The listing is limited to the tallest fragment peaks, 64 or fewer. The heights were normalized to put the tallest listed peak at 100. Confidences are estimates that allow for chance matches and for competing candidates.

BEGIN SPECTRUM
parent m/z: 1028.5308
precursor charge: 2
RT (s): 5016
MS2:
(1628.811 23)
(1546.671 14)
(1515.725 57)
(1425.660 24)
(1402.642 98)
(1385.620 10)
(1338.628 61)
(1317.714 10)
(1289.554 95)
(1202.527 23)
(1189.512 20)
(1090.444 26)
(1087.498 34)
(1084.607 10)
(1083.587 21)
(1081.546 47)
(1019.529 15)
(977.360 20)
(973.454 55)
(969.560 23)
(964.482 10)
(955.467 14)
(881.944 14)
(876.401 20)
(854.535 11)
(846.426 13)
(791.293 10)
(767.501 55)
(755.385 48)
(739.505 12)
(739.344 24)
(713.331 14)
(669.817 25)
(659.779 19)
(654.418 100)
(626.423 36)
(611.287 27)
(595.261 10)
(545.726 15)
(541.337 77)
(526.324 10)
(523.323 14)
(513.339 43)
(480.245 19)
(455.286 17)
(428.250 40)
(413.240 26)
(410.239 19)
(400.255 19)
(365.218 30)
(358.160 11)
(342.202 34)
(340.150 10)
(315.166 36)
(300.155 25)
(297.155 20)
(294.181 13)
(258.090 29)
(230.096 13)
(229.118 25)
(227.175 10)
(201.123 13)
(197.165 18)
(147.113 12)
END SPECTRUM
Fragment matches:
147.11,y1
294.18,y2
365.22,y3
480.25,y4
611.29,y5
739.34,y6
876.40,y7
973.45,y8
1087.50,y9
1202.53,y10
1289.55,y11
1402.64,y12
1515.73,y13
1628.81,y14
964.48,y17++
315.17,b3
428.25,b4
541.34,b5
654.42,b6
767.50,b7
854.54,b8
969.56,b9
1317.71,b12
846.43,b15++
881.94,b16++
955.47,b17++
1385.62,y12-NH3
297.16,b3-H2O
410.24,b4-H2O
523.32,b5-H2O
400.26,a4
513.34,a5
626.42,a6
739.51,a7
1019.53,parent-H2O++
201.12,internal IS
227.18,internal LL
229.12,internal DL
300.16,internal ADL
342.20,internal DLL
413.24,internal ADLL
455.29,internal DLLI
Likeliest peptide: KADLLIISDNPHQMDAFK
Chance of being right: 0.99
Chemical formula: C91H146N24O28S | Precursor mass error: +0.6 ppm | Share of listed intensity explained: 73% | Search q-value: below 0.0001 | Order not fixed by the main ion series: A2-D3

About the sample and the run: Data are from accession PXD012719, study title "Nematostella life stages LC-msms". This sample is of Nematostella vectensis origin. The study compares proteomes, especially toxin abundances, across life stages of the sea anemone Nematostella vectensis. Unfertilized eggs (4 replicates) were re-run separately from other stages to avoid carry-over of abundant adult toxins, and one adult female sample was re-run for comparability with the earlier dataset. The digest was prepared with trypsin. How were the spectra acquired? On Q Exactive, using HCD.